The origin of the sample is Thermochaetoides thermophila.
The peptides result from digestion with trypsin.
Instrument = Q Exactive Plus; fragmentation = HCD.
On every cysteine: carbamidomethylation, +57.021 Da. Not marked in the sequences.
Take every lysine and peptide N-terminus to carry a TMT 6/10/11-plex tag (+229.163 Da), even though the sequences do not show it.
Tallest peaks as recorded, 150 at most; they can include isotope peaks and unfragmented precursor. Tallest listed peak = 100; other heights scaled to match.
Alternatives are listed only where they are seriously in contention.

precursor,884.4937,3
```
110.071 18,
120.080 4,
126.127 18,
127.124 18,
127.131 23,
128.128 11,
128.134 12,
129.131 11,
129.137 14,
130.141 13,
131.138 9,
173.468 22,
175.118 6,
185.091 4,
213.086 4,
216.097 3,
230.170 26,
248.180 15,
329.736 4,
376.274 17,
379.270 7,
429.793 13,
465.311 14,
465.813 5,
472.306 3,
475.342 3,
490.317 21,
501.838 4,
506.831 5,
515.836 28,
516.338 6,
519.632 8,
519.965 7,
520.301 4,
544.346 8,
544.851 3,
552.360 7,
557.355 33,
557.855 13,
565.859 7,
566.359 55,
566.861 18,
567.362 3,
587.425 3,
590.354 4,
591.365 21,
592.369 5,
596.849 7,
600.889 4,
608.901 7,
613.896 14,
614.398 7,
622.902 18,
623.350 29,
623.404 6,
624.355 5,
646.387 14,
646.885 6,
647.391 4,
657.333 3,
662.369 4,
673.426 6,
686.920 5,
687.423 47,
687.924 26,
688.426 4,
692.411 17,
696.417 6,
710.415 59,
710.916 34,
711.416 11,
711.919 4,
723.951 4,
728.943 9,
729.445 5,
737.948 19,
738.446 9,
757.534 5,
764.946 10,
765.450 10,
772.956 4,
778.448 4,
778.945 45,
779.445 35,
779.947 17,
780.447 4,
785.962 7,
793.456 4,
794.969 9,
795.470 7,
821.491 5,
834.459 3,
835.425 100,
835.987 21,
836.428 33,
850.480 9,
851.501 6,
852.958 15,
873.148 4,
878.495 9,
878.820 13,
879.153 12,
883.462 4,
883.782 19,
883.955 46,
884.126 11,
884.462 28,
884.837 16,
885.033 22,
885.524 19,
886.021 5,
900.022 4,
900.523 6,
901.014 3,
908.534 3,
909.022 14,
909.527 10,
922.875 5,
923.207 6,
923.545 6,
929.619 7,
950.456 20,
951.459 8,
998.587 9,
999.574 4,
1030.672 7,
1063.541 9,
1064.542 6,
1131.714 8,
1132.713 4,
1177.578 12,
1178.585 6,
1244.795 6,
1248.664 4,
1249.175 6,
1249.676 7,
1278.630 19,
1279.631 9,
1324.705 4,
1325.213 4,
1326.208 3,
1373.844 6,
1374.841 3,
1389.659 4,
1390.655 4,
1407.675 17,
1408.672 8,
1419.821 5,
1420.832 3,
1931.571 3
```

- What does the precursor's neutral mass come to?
  It is 2650.459 Da, since (m/z − 1.00728) × 3 gives that value.

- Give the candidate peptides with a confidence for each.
  KAVTATTIETNLDPDYLATR
Match probability: 99%
Next best: none

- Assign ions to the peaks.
  126.127 is reporter, 127.124 is reporter, 127.131 is reporter, 128.128 is reporter, 128.134 is reporter, 129.131 is reporter, 129.137 is reporter, 130.141 is reporter, 131.138 is reporter, 175.118 is y1, 185.091 is DP-28 internal, 213.086 is DP internal, 216.097 is TN internal, 230.170 is tag ion, 329.736 is b2^2, 379.270 is b3^2, 429.793 is b4^2, 465.311 is b5^2, 465.813 is b5^2+i, 506.831 is b6-18^2, 515.836 is b6^2, 516.338 is b6^2+i, 557.355 is b7-18^2, 557.855 is b7-18^2+i, 566.359 is b7^2, 566.861 is b7^2+i, 567.362 is b7^2+2i, 587.425 is b1, 613.896 is b8-18^2, 614.398 is b8-18^2+i, 622.902 is b8^2, 623.350 is y5, 623.404 is b8^2+i, 624.355 is y5+i, 687.423 is b9^2, 687.924 is b9^2+i, 688.426 is b9^2+2i, 728.943 is b10-18^2, 729.445 is b10-18^2+i, 737.948 is b10^2, 738.446 is b10^2+i, 757.534 is b3, 785.962 is b11-18^2, 794.969 is b11^2, 795.470 is b11^2+i, 835.425 is y7, 836.428 is y7+i, 851.501 is b12^2, 878.495 is precursor-18^3, 900.022 is b13-18^2, 900.523 is b13-18^2+i, 909.022 is b13^2, 909.527 is b13^2+i, 929.619 is b5, 950.456 is y8, 951.459 is y8+i, 1030.672 is b6, 1063.541 is y9, 1064.542 is y9+i, 1131.714 is b7, 1132.713 is b7+i, 1177.578 is y10, 1178.585 is y10+i, 1244.795 is b8, 1278.630 is y11, 1279.631 is y11+i, 1373.844 is b9, 1374.841 is b9+i, 1389.659 is y12-18, 1390.655 is y12-18+i, 1407.675 is y12, 1408.672 is y12+i